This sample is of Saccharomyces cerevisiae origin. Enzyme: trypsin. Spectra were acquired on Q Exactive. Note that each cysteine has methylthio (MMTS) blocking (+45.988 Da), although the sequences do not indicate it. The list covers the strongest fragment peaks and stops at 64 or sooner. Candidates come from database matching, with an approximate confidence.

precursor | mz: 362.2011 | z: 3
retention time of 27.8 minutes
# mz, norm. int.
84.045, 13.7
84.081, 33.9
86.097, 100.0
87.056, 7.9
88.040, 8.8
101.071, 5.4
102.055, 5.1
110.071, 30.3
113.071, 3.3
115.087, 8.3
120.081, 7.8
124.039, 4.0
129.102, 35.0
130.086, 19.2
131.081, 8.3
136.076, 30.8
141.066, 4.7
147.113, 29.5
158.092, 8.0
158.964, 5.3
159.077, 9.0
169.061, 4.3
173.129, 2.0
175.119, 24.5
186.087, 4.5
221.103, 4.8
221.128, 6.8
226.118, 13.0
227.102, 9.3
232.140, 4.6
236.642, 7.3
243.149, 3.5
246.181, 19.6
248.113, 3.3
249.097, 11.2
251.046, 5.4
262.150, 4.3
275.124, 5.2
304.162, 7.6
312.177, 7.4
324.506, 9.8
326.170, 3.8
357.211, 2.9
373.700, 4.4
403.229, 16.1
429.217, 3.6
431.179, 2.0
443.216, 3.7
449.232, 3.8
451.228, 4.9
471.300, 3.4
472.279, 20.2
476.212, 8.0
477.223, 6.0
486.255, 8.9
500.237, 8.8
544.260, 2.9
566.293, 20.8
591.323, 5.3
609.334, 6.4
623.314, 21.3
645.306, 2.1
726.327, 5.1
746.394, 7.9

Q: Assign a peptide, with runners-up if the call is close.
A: LPQHHPEVK
Conf.: near certain
Close rivals: -

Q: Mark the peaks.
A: 86.10 (immonium L/I), 129.10 (y1-H2O), 84.08 (immonium K-NH3), 110.07 (immonium H), 147.11 (y1), 472.28 (y4), 246.18 (y2), 130.09 (y1-NH3), 84.05 (immonium E-H2O), 324.51 (y8³⁺), 486.26 (y8²⁺), 500.24 (PQHH internal), 746.39 (y6), 236.64 (y4²⁺), 609.33 (y5), 101.07 (immonium Q), 591.32 (y5-H2O), 102.06 (immonium E), 726.33 (PQHHPE internal), 373.70 (y6²⁺), 326.17 (PEV internal), 429.22 (y7-NH3²⁺), 357.21 (y3-H2O)